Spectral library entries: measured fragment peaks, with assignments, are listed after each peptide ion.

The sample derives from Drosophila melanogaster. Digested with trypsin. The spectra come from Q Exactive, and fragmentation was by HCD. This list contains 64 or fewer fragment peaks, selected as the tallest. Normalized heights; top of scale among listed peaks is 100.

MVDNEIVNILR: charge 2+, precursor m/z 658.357
101.07 / 4
102.06 / 8 <immonium E>
104.05 / 37 <immonium M>
110.07 / 19
120.08 / 25
129.10 / 24
130.09 / 5
136.08 / 22
147.11 / 10
158.10 / 31
159.08 / 4
159.09 / 3
159.11 / 4
169.10 / 3
173.13 / 9
175.12 / 23 <y1>
183.15 / 5
187.14 / 3
201.12 / 6
203.12 / 100 <a2>
211.14 / 4
214.12 / 4 <internal VN>
215.14 / 3
217.10 / 3
226.08 / 4 <internal NE-18>
230.08 / 8 <internal DN>
231.12 / 17 <b2>
234.12 / 14
244.09 / 10 <internal NE>
244.17 / 3
253.09 / 4
262.12 / 9
271.18 / 4 <y2-17>
284.17 / 4
288.20 / 8 <y2>
327.20 / 4
342.09 / 3
344.15 / 3
346.14 / 10 <b3>
357.18 / 3 <internal NEI>
359.12 / 14 <internal DNE>
393.16 / 7
401.29 / 4 <y3>
427.18 / 3
458.19 / 4 <internal VDNE>
498.30 / 3 <y4-17>
515.33 / 22 <y4>
551.28 / 5
572.20 / 4 <b5-17>
589.23 / 6 <b5>
614.40 / 48 <y5>
727.48 / 40 <y6>
761.42 / 10
838.51 / 3 <y7-18>
856.53 / 14 <y7>
924.47 / 4
953.54 / 3 <y8-17>
970.57 / 21 <y8>
1067.57 / 4
1068.57 / 13 <y9-17>
1084.55 / 4
1085.59 / 64 <y9>
1096.56 / 3
1184.66 / 6 <y10>
Match probability: 99%

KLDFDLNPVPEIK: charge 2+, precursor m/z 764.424
101.07 / 11
102.06 / 9 <immonium E>
110.07 / 19
114.09 / 7
120.08 / 39 <immonium F>
129.10 / 100 <y1-18>
130.09 / 20 <y1-17>
132.10 / 11
136.08 / 54
147.11 / 39 <y1>
155.08 / 18
159.09 / 10
159.11 / 87
161.09 / 7
169.13 / 11
171.08 / 9
173.13 / 16
175.12 / 12
183.15 / 16
187.11 / 26
189.09 / 24
197.13 / 9
197.16 / 9
199.07 / 7
199.11 / 14
201.12 / 18
211.14 / 11
212.10 / 16
217.08 / 28
219.13 / 22
227.10 / 42
228.13 / 8
229.12 / 7
242.19 / 12 <b2>
256.13 / 8
258.14 / 9
260.20 / 41 <y2>
283.14 / 23
294.18 / 13 <internal PVP>
311.14 / 10
311.17 / 8 <internal NPV>
340.19 / 21 <b3-17>
345.14 / 57
357.21 / 11 <b3>
358.18 / 7
376.19 / 9 <internal LDF>
378.13 / 8 <internal DFD>
395.23 / 10
405.21 / 7
423.22 / 7 <internal PVPE>
486.29 / 99 <y4>
494.30 / 24
608.34 / 8
619.31 / 11 <b5>
651.36 / 10
682.41 / 20 <y6>
723.36 / 8
732.39 / 8 <b6>
829.41 / 12 <b7-17>
838.43 / 8
846.43 / 27 <b7>
1024.56 / 7 <y9>
1042.55 / 16 <b9>
1286.66 / 9 <y11>
Match probability: 99%

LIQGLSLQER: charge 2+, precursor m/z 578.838
101.07 / 43 <immonium Q>
102.06 / 12 <immonium E>
110.07 / 21
120.08 / 32
129.07 / 15
129.10 / 47
130.09 / 12
136.08 / 72
143.12 / 42
147.11 / 22
157.10 / 9
157.13 / 14
158.09 / 10 <y1-17>
159.11 / 16
169.13 / 100
171.11 / 37
173.13 / 16
175.12 / 46 <y1>
183.11 / 8
183.15 / 9
185.09 / 13
185.13 / 9
186.09 / 13
187.11 / 9
187.14 / 13
197.13 / 57
199.18 / 83 <a2>
201.12 / 15
207.11 / 10
215.14 / 68
217.13 / 17
226.12 / 9
227.17 / 19 <b2>
242.15 / 31
243.13 / 8
244.13 / 10
245.13 / 19
257.12 / 8
281.11 / 8
288.20 / 24
299.17 / 11 <internal IQG>
304.16 / 8 <y2>
312.16 / 14
377.17 / 8
378.17 / 28
432.22 / 17 <y3>
456.75 / 34 <y8-18^2>
492.21 / 10
545.31 / 16 <y4>
558.34 / 8
603.35 / 28
632.34 / 40 <y5>
673.37 / 12
718.37 / 82
745.42 / 13 <y6>
771.44 / 10
772.44 / 25
802.44 / 69 <y7>
817.44 / 32
912.49 / 8 <y8-18>
913.47 / 23 <y8-17>
914.49 / 58
930.50 / 59 <y8>
968.56 / 11
Match probability: 99%

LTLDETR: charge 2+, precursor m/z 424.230
101.07 / 11
102.06 / 8 <immonium E>
110.07 / 11
115.09 / 12
116.07 / 20
120.08 / 89
125.11 / 8
129.10 / 45
130.09 / 14
136.08 / 12
142.12 / 36
143.08 / 13
143.12 / 9
147.11 / 22
152.11 / 19
157.13 / 7
158.09 / 12 <y1-17>
161.09 / 7
162.09 / 8
169.13 / 14
173.13 / 16
174.09 / 11
175.12 / 78 <y1>
185.17 / 10
187.14 / 81 <a2>
189.09 / 7
192.10 / 95
197.13 / 25 <b2-18>
199.18 / 15
200.10 / 8
201.12 / 8 <internal LD-28>
207.11 / 17
215.14 / 35 <b2>
229.12 / 8 <internal LD>
230.11 / 8
235.11 / 8
244.17 / 41
245.13 / 8
246.18 / 8
259.14 / 11 <y2-17>
274.12 / 11
276.17 / 56 <y2>
279.13 / 9
299.17 / 11
313.19 / 7
328.13 / 9
346.14 / 7
370.17 / 29
387.20 / 60 <y3-18>
405.21 / 48 <y3>
439.19 / 9
457.21 / 7
520.24 / 60 <y4>
543.29 / 56
558.35 / 7
586.33 / 8
623.30 / 12
630.32 / 77
633.32 / 100 <y5>
700.33 / 7
734.37 / 68 <y6>
736.39 / 13
744.35 / 10
777.39 / 9
Match probability: 99%